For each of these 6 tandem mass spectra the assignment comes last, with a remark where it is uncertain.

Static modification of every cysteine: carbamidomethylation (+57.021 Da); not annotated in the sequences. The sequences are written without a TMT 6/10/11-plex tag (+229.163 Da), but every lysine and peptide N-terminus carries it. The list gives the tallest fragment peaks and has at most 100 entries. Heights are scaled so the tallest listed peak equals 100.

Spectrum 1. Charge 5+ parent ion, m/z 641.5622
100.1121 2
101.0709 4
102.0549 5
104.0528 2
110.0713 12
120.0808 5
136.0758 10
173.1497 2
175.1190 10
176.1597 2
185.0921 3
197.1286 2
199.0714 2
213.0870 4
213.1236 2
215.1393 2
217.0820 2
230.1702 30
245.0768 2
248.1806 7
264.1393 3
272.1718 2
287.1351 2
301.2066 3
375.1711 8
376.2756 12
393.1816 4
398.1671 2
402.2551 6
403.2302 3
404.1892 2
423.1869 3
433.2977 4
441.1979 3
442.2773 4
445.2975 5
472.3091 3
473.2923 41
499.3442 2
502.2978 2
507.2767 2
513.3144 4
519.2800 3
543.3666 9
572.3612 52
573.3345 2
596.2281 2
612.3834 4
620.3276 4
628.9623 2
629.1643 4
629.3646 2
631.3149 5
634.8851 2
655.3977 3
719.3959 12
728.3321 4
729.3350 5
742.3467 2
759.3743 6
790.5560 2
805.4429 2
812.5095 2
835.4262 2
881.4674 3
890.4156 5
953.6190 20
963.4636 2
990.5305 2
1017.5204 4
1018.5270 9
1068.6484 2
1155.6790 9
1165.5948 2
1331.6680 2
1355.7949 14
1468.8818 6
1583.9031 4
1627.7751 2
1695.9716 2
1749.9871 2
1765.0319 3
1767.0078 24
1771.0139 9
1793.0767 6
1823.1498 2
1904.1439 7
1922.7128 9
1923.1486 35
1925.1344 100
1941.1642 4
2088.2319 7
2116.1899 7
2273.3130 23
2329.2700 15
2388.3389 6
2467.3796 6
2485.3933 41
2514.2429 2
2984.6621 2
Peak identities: 101.0709 -> Q immonium; 104.0528 -> M immonium; 120.0808 -> F immonium; 136.0758 -> Y immonium; 185.0921 -> int(PD-CO); 213.0870 -> int(PD); 230.1702 -> tag ion; 301.2066 -> b1; 376.2756 -> y1; 398.1671 -> int(PDGQ); 402.2551 -> b2; 433.2977 -> y2; 445.2975 -> a3; 473.2923 -> b3; 572.3612 -> b4; 634.8851 -> y7^2+; 655.3977 -> b5-CH4SO; 719.3959 -> b5; 790.5560 -> y3; 953.6190 -> y4; 1068.6484 -> y5; 1155.6790 -> y6; 1355.7949 -> y8; 1468.8818 -> y9; 1583.9031 -> y10; 1923.1486 -> y11-H2O; 1941.1642 -> y11; 2088.2319 -> y12; 2273.3130 -> y14; 2388.3389 -> y15; 2467.3796 -> y16-H2O; 2485.3933 -> y16
Ranking: {"ATAVM[+15.9949]PDGQFKDISLSDYKGK": "confident, 99%"}
Species: Homo sapiens

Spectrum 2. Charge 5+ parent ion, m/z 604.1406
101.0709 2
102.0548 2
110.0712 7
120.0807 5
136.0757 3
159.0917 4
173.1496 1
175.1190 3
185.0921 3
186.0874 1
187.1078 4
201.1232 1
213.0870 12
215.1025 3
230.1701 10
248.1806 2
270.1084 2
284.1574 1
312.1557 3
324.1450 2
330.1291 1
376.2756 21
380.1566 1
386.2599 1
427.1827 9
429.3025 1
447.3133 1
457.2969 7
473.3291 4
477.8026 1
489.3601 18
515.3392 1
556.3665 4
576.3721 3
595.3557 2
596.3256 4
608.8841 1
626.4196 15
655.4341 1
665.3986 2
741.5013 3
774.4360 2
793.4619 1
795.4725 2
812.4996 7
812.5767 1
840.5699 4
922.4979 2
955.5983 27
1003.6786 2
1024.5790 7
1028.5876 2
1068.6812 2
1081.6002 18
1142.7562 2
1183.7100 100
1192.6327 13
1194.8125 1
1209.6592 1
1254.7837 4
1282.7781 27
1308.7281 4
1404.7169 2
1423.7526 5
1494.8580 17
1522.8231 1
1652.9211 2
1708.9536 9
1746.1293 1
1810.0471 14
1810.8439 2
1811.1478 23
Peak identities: 101.0709 -> Q immonium; 110.0712 -> H immonium; 159.0917 -> W immonium; 185.0921 -> int(PD-CO); 186.0874 -> int(QG); 187.1078 -> int(VD-CO); 213.0870 -> int(PD); 215.1025 -> int(VD); 230.1701 -> tag ion; 270.1084 -> int(GPD); 312.1557 -> int(DVP); 324.1450 -> int(WH); 330.1291 -> int(DVD); 376.2756 -> y1; 427.1827 -> int(DVPD); 489.3601 -> y2; 596.3256 -> y8-H2O^2+; 626.4196 -> y3; 741.5013 -> b3; 795.4725 -> y4-NH3; 812.4996 -> y4; 812.5767 -> a4; 840.5699 -> b4; 955.5983 -> b5; 1024.5790 -> y6; 1068.6812 -> b6; 1081.6002 -> y7; 1183.7100 -> b7; 1192.6327 -> y8-NH3; 1209.6592 -> y8; 1254.7837 -> a8; 1282.7781 -> b8; 1308.7281 -> y9; 1423.7526 -> y10; 1494.8580 -> b10; 1522.8231 -> y11; 1708.9536 -> b12
Ranking: {"GPKVDIDVPDVDVQGPDWHLK": "confident, 99%"}
Species: Homo sapiens

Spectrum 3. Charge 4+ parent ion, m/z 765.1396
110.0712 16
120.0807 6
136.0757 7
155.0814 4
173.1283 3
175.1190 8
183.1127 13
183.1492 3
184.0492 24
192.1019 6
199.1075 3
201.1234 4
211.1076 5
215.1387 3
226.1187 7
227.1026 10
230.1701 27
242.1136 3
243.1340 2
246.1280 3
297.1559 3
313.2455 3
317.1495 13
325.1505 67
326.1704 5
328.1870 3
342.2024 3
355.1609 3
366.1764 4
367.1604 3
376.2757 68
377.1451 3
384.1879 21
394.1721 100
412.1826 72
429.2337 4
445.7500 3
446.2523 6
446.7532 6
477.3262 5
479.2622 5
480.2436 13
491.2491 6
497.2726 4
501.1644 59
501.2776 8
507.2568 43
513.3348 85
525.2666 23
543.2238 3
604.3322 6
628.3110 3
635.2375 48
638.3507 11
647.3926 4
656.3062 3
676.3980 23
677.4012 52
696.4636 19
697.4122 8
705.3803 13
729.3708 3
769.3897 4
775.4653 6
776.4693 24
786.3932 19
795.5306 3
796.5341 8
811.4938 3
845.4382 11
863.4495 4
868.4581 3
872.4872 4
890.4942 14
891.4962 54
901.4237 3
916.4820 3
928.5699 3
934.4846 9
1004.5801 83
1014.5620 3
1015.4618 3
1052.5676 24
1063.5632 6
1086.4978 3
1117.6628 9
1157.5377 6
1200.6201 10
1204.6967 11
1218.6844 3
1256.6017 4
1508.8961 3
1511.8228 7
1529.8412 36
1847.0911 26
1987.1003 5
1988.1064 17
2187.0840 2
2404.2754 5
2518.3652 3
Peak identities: 175.1190 -> y1; 230.1701 -> tag ion; 491.2491 -> b2; 501.2776 -> y4; 604.3322 -> b3; 705.3803 -> b4; 729.3708 -> y6; 786.3932 -> y7; 845.4382 -> b6-H2O; 863.4495 -> b6; 901.4237 -> y8; 916.4820 -> b7-H2O; 934.4846 -> b7; 1015.4618 -> y9; 1086.4978 -> y10; 1157.5377 -> y11; 1256.6017 -> y12
Ranking: {"NM[+15.9949]ITGTAPLDGCILVVAANDGPMPQTR": "probable, 90%"}
Species: Homo sapiens

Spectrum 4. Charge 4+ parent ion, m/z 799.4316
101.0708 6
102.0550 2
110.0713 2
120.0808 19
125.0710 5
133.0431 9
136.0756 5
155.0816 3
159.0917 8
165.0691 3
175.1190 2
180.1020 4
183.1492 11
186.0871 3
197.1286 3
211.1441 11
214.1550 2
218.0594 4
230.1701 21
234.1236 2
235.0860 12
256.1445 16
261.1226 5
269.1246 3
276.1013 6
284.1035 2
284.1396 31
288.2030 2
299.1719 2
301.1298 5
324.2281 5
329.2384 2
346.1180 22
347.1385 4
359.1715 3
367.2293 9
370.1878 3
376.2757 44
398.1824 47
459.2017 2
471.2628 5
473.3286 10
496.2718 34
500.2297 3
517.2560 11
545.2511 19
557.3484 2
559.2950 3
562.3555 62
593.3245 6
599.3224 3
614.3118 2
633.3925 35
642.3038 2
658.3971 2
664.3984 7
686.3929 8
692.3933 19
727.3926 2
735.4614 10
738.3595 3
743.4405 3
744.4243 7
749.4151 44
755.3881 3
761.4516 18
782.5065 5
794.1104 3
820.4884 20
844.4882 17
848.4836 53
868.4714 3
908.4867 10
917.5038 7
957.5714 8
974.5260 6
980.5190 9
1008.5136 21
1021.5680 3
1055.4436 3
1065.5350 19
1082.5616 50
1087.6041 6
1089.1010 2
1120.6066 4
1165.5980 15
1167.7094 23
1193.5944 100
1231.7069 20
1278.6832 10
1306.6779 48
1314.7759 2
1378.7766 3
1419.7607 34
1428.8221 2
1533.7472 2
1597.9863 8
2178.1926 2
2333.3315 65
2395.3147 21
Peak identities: 101.0708 -> Q immonium; 102.0550 -> E immonium; 110.0713 -> H immonium; 120.0808 -> F immonium; 133.0431 -> C(cam) immonium; 159.0917 -> W immonium; 183.1492 -> int(IP-CO); 186.0871 -> int(GQ); 197.1286 -> int(PV); 211.1441 -> int(IP); 218.0594 -> int(CG); 230.1701 -> tag ion; 256.1445 -> int(PW-CO); 276.1013 -> int(M[+15.9949]Q); 284.1396 -> int(PW); 299.1719 -> int(GQI); 301.1298 -> int(WN); 324.2281 -> int(IIP); 346.1180 -> int(CGQ); 347.1385 -> int(M[+15.9949]QA); 359.1715 -> int(NFP); 367.2293 -> b1; 376.2757 -> y1; 398.1824 -> int(PWN); 459.2017 -> int(CGQI); 471.2628 -> int(PLLM[+15.9949]); 496.2718 -> b2; 545.2511 -> int(PWNF); 562.3555 -> y2; 593.3245 -> b3; 599.3224 -> int(PLLM[+15.9949]Q); 633.3925 -> y3; 642.3038 -> int(PWNFP); 664.3984 -> a4; 692.3933 -> b4; 743.4405 -> y4-H2O; 744.4243 -> y4-NH3; 749.4151 -> b5; 755.3881 -> int(PWNFPL); 761.4516 -> y4; 820.4884 -> a6; 844.4882 -> y5-CH4SO; 848.4836 -> b6; 908.4867 -> y5; 957.5714 -> y6-CH4SO; 980.5190 -> a7; 1008.5136 -> b7; 1021.5680 -> y6; 1065.5350 -> b8; 1165.5980 -> y17-NH3^2+; 1167.7094 -> y8-CH4SO; 1193.5944 -> b9; 1231.7069 -> y8; 1278.6832 -> a10; 1306.6779 -> b10; 1314.7759 -> y9-CH4SO; 1378.7766 -> y9; 1419.7607 -> b11; 1428.8221 -> y10-CH4SO
Ranking: {"HEPVGVCGQIIPWNFPLLM[+15.9949]QAWK": "confident, 99%"}
Species: Homo sapiens

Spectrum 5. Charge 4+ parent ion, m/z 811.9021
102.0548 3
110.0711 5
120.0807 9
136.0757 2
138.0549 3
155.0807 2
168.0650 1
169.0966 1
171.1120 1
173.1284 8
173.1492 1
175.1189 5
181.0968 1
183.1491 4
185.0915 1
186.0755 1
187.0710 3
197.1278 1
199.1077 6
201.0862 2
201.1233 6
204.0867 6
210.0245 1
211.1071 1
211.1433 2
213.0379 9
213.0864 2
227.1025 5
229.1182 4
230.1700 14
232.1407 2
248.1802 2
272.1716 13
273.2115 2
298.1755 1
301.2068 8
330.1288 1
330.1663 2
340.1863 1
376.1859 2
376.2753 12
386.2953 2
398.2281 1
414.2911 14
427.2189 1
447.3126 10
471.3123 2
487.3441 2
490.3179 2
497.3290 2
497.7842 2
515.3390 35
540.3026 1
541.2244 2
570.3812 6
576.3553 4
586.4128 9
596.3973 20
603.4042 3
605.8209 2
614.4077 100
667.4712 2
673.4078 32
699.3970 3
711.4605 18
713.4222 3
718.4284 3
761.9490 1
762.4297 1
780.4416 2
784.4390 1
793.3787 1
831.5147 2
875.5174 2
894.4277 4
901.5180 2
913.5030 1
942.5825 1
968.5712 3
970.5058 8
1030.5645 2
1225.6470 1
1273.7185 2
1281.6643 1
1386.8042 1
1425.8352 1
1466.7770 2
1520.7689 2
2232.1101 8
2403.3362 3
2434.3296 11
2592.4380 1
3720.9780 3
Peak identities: 102.0548 -> E immonium; 120.0807 -> F immonium; 173.1284 -> int(TV-CO); 175.1189 -> y1; 185.0915 -> int(DP-CO); 197.1278 -> int(VP); 199.1077 -> int(PE-CO); 201.1233 -> int(TV); 213.0864 -> int(DP); 227.1025 -> int(PE); 230.1700 -> tag ion; 272.1716 -> y2; 273.2115 -> a1; 298.1755 -> int(TVP); 301.2068 -> b1; 340.1863 -> int(PEL); 386.2953 -> a2; 414.2911 -> b2; 427.2189 -> int(TVPE); 487.3441 -> a3; 497.3290 -> b3-H2O; 515.3390 -> b3; 586.4128 -> a4; 596.3973 -> b4-H2O; 614.4077 -> b4; 711.4605 -> b5
Ranking: {"ALTVPELTQQMFDSKNM[+15.9949]M[+15.9949]AACDPR": "unlikely, 35%", "ALTVPELTQQM[+15.9949]FDSKNMM[+15.9949]AACDPR": "unlikely, 25%", "ALTVPELTQQM[+15.9949]FDSKNM[+15.9949]MAACDPR": "unlikely, 25%"}

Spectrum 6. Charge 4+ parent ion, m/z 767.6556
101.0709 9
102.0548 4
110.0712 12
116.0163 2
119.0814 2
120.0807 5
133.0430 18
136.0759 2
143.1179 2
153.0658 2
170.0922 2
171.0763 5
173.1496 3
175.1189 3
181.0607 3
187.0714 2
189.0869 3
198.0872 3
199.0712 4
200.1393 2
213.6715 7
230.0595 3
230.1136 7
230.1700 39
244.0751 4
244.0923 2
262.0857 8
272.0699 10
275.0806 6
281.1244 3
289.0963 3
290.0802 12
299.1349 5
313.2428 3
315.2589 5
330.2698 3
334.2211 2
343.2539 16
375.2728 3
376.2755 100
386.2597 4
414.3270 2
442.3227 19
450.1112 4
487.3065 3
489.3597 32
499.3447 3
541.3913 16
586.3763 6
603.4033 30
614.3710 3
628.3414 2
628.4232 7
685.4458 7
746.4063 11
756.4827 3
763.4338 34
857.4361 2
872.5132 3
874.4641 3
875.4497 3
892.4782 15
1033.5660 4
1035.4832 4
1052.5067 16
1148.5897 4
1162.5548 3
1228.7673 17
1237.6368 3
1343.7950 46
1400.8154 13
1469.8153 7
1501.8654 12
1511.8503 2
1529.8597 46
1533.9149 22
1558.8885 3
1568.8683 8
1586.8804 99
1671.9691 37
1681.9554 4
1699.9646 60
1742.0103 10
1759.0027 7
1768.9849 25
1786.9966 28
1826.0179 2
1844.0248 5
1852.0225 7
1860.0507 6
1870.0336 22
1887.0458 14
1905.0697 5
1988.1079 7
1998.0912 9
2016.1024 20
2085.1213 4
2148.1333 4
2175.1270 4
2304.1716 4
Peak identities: 101.0709 -> Q immonium; 102.0548 -> E immonium; 133.0430 -> C(cam) immonium; 171.0763 -> int(ST-H2O); 187.0714 -> int(AD); 189.0869 -> int(ST); 230.1136 -> int(TQ); 230.1700 -> tag ion; 244.0923 -> int(GAD); 262.0857 -> int(CE-CO); 272.0699 -> int(CE-H2O); 275.0806 -> int(CN); 289.0963 -> int(QC); 290.0802 -> int(CE); 315.2589 -> a1; 343.2539 -> b1; 376.2755 -> y1; 414.3270 -> a2; 442.3227 -> b2; 450.1112 -> int(CEC); 489.3597 -> y2; 541.3913 -> b3; 586.3763 -> y3-NH3; 603.4033 -> y3; 628.4232 -> b4; 685.4458 -> b5; 746.4063 -> y4-NH3; 756.4827 -> b6; 763.4338 -> y4; 874.4641 -> y5-H2O; 875.4497 -> y5-NH3; 892.4782 -> y5; 1035.4832 -> y6-NH3; 1052.5067 -> y6; 1162.5548 -> y7-H2O; 1228.7673 -> b8; 1343.7950 -> b9; 1400.8154 -> b10; 1501.8654 -> a11; 1511.8503 -> b11-H2O; 1529.8597 -> b11; 1558.8885 -> a12; 1568.8683 -> b12-H2O; 1586.8804 -> b12; 1671.9691 -> a13; 1681.9554 -> b13-H2O; 1699.9646 -> b13; 1759.0027 -> a14; 1768.9849 -> b14-H2O; 1786.9966 -> b14; 1870.0336 -> b15-H2O; 1988.1079 -> a16; 1998.0912 -> b16-H2O; 2016.1024 -> b16
Ranking: {"LVVSGADKDGEGLSTQCECNIK": "confident, 99%"}
Species: Homo sapiens

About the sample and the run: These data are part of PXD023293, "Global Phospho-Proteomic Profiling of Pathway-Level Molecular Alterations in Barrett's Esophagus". Material from Homo sapiens was analysed. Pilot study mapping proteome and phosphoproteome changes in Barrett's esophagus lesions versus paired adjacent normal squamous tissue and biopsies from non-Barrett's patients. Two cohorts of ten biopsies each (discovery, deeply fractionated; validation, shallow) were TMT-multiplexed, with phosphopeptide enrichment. The peptides come from proteins digested with trypsin. Mass spectrometer: Q Exactive HF-X. Multiply charged fragments may be listed at their singly charged m/z, since the data were charge-deconvoluted.